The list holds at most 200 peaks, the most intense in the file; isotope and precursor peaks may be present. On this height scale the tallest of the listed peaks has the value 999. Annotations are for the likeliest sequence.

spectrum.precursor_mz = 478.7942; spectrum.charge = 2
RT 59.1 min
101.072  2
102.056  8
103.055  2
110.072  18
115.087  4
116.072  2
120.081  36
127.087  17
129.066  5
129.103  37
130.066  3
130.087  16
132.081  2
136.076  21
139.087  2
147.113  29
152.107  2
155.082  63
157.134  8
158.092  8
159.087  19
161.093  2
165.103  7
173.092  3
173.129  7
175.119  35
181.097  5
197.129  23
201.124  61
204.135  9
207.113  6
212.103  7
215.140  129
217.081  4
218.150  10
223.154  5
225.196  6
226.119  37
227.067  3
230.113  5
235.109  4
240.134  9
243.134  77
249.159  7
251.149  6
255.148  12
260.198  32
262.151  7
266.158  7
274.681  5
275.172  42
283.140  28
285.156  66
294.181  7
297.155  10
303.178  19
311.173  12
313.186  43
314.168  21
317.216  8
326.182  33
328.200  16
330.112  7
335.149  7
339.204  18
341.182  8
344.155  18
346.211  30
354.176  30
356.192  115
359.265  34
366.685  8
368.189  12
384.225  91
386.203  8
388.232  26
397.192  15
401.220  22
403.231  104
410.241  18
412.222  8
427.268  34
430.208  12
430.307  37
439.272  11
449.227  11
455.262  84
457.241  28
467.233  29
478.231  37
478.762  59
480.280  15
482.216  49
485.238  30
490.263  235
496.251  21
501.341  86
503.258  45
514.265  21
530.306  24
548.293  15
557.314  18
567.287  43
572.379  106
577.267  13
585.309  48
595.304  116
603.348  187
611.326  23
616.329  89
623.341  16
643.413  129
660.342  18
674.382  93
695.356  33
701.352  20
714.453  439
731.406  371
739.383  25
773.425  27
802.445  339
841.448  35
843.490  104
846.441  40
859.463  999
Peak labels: 147.113 y1 +K, 260.198 y2 +I, 359.265 y3 +V, 430.307 y4 +A, 501.341 y5 +A, 572.379 y6 +A, 643.413 y7 +A, 714.453 y8 +A, 843.490 y9 +E, 243.134 b2 +LE, 314.168 b3 +A, 129.103 y1-H2O, 130.087 y1-NH3, 215.140 a2, 285.156 int. AAAA, 313.186 int. AAAV, 102.056 imm(E)
ID: LEAAAAAVIK (prob. 0.99)
Molecular formula: C43H77N11O13; Monoisotopic mass: 955.5702 Da; Matched intensity: 23%; Protein match: threonine--tRNA ligase (BN1205_007520, B9Q2S1); Residues: 275-284

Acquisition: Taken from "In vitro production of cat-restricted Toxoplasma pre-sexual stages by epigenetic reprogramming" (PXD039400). Species listed for the study: Homo sapiens and Toxoplasma gondii RH. The sample: strain: RH AP2XII-1 mAID / AP2XI-2 mAID; material: infected human foreskin fibroblast cells; genotype: AP2XII-1 and AP2XI-2 conditional double knockdown (auxin-inducible degron); treatment: indole-3-acetic acid (AP2 depletion); time: 48 h; medium: DMEM with 10% fetal bovine serum. The sample was digested using trypsin. Spectra were acquired on Q Exactive HF.